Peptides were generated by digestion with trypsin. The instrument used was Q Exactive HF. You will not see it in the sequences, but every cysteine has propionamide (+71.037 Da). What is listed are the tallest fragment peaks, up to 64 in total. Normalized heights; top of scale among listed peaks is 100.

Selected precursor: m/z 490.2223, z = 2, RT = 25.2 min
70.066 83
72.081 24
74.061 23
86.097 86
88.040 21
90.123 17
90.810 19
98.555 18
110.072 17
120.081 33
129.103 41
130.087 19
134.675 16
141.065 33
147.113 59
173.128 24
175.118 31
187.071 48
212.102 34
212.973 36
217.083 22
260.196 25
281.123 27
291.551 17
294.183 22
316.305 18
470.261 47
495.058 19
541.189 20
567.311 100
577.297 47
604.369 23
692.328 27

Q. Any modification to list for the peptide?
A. None.

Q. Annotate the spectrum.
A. 70.066 [imm(P)] | 74.061 [imm(T)] | 88.040 [imm(D)] | 120.081 [imm(F)] | 129.103 [y1-18] | 130.087 [y1-17] | 147.113 [y1] | 187.071 [b2] | 294.183 [y2] | 577.297 [y5] | 692.328 [y6]

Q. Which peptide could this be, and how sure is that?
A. ADTDGPEFK
Estimated probability: 99%